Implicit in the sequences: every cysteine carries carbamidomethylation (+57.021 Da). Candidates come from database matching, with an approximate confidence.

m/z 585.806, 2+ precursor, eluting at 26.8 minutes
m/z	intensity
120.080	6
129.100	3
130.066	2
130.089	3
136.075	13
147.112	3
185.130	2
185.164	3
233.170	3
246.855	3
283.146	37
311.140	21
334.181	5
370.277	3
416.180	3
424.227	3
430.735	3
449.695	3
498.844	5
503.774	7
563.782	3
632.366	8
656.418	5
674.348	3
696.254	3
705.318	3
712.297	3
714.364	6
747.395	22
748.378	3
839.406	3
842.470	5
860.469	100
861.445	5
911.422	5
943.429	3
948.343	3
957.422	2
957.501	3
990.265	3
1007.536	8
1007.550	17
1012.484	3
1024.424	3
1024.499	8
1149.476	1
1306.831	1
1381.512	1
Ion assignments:
mz,ion
147.112,y1
632.366,y5
747.395,y6
860.469,y7
430.735,y7 2+
1007.536,y8
311.140,b2
424.227,b3
911.422,b7
1024.499,b8
130.089,y1-NH3
842.470,y7-H2O
283.146,a2
120.080,imm(F)
136.075,imm(Y)
Proposed peptide: YFLDDEKLK (prob. 99%)
Modifications: none
Elemental formula: C55H83N11O17
Theoretical neutral mass: 1169.5968 Da
Explained intensity: 67%
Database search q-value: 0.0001

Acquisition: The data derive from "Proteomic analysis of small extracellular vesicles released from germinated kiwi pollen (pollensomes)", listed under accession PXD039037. The specimen is from Actinidia chinensis. Conditions of this sample: material: extracellular vesicles from pollen; treatment: germinated pollen; medium: germination medium (10% sucrose, boric acid, calcium nitrate). Proteolysis: trypsin. Data were collected on TripleTOF 6600.